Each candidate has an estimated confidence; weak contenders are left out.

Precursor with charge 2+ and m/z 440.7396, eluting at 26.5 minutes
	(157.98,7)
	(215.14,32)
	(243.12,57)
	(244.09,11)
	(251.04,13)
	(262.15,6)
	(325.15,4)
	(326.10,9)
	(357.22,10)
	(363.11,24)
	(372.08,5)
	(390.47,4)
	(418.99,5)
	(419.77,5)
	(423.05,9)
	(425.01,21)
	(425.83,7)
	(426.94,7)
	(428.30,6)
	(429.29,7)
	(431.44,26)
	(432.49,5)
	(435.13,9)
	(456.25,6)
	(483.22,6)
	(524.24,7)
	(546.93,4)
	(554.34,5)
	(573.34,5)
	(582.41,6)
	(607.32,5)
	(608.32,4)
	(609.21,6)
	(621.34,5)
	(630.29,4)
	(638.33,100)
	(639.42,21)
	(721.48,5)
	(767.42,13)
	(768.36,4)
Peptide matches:
#1 IEEALGDK[+6.0201], firm
PTMs: a heavy SILAC label on K8 | Formula: C31[13C]6H63N9O15 | Bond coverage: 4 of 7 | Species: Mus musculus
Peak assignments:
215.14  a2
243.12  b2
251.04  y2-17
325.15  y3
372.08  b3
425.01  b4-18
425.83  b4-18 isotope
621.34  y6-17
638.33  y6
639.42  y6 isotope
767.42  y7
768.36  y7 isotope

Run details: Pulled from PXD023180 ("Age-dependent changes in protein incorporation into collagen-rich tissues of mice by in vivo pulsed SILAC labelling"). Organism of origin: Mus musculus. Conditions of this sample: treatment: pulsed SILAC heavy lysine diet. Protease: trypsin. Fragmented by CID. Fragment tolerance: 0.5 m/z.